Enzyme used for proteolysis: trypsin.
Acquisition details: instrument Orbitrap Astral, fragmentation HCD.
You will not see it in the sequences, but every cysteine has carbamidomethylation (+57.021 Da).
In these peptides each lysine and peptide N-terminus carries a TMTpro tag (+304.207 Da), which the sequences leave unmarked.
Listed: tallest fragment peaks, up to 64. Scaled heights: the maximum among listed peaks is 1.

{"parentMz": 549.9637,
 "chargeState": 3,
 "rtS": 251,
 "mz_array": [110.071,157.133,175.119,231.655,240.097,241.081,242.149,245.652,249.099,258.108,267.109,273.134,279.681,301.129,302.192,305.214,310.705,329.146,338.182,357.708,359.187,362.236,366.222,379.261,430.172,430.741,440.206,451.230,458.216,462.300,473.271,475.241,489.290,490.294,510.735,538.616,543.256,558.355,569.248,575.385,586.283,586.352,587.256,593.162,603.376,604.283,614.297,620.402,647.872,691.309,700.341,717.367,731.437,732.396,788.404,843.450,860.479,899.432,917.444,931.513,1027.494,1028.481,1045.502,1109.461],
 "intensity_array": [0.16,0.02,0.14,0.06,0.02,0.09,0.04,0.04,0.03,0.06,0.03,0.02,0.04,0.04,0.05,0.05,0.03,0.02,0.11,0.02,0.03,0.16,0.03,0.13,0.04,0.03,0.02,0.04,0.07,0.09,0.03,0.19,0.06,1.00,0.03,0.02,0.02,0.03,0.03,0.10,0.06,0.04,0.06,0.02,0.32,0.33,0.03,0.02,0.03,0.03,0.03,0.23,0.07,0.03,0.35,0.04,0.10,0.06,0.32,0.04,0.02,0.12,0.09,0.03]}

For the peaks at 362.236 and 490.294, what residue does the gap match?
Taking the difference yields 128.058, in agreement with glutamine (Q), residue mass 128.059.

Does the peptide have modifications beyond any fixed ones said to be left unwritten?
No, none to report.

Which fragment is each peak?
y1 +R = 175.119; y2 +Y = 338.182; y3 +H = 475.241; y4 +E = 604.283; y5 +I = 717.367; y5 2+ = 359.187; y6 +A = 788.404; y7 +E = 917.444; y8 +Q = 1045.502; b1 +G = 362.236; b2 +Q = 490.294; b3 +L = 603.376; b4 +Q = 731.437; b5 +E = 860.479; b6 +A = 931.513; y3-NH3 = 458.216; y4-NH3 = 587.256; y5-NH3 = 700.341; y7-H2O = 899.432; y8-H2O = 1027.494; y8-NH3 = 1028.481; b2-NH3 = 473.271; b3-NH3 = 586.352; b5-NH3 = 843.450; a2 = 462.300; a3 = 575.385; internal QE-H2O = 240.097; internal QL = 242.149; internal EH-H2O = 249.099; internal QE = 258.108; internal EH = 267.109; internal HY-CO = 273.134; internal HY = 301.129; internal QEA = 329.146; internal EHY = 430.172; internal AIEH = 451.230; internal IEHY = 543.256; imm. H = 110.071; whole tag = 305.214

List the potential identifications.
GQLQEAIEHYR (0.99)

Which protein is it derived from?
UDP-N-acetylglucosamine--peptide N-acetylglucosaminyltransferase 110 kDa subunit (OGT, O15294), residues 103 to 113.

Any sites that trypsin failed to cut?
None.

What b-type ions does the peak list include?
b1, b2, b3, b4, b5 and b6.